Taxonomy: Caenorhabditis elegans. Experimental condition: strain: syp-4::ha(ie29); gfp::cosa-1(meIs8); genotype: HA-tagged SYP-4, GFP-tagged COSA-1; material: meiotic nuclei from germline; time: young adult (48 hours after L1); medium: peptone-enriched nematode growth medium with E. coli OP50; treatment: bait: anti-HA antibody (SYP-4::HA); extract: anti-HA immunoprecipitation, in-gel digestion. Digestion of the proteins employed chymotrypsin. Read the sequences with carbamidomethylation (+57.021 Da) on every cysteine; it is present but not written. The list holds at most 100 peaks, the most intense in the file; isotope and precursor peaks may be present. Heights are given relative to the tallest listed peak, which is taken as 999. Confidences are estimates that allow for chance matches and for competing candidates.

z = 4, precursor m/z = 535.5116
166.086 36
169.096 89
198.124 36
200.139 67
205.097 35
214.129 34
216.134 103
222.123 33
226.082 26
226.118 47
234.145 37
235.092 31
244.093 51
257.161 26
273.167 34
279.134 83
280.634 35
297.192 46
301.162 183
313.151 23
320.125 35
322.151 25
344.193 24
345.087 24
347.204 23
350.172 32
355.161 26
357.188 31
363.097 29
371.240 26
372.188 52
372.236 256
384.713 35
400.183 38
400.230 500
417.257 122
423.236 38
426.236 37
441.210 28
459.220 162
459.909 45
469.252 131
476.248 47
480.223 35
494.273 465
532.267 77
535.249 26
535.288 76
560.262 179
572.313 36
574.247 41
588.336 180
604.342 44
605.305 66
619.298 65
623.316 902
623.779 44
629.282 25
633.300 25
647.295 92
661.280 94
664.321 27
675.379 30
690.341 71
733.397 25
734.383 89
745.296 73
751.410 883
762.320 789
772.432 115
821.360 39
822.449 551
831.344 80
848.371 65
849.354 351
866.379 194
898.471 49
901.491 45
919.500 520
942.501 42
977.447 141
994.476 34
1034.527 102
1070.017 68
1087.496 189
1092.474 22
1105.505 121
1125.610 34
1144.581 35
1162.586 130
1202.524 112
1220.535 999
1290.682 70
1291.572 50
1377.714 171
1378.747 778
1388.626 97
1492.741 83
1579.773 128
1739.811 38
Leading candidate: RGSVCSDSKQDPAKEARTF, secure
Modifications: only the fixed ones | Molecular formula: C87H143N29O32S | Theoretical neutral mass: 2138.0175 Da | Mass error: -0.1 ppm | Share of listed intensity explained: 77% | Bond coverage: 16 of 18 | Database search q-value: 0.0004 | Order taken from the database: R1-G2, R17-T18
Ions assigned: y1 166.086, int. PA 169.096, int. SK-H2O 198.124, int. AK 200.139, b2 214.129, int. SK 216.134, int. QD 244.093, int. KQ 257.161, a3 273.167, b5++ 280.634, int. PAK 297.192, b3 301.162, int. SKQ 344.193, int. CSD-H2O 345.087, int. EAR 357.188, int. CSD 363.097, int. KQD 372.188, a4 372.236, b4 400.230, y3 423.236, int. PAKE 426.236, int. DSKQ 459.220, y12+++ 459.909, b9-H2O++ 480.223, y4 494.273, a5 532.267, b5 560.262, y5-H2O 605.305, a6 619.298, y5 623.316, b6-H2O 629.282, b6 647.295, y6-H2O 733.397, y6-NH3 734.383, b7-NH3 745.296, y6 751.410, b7 762.320, a8 821.360, y7 822.449, b8-H2O 831.344, b8 849.354, y8-H2O 901.491, y8 919.500, b9 977.447, y9 1034.527, parent++ 1070.017, b10-H2O 1087.496, b10 1105.505, y10-H2O 1144.581, y10 1162.586, b11-H2O 1202.524, b11 1220.535, y11 1290.682, y12 1377.714, b13 1388.626, y13 1492.741, y14 1579.773, y15 1739.811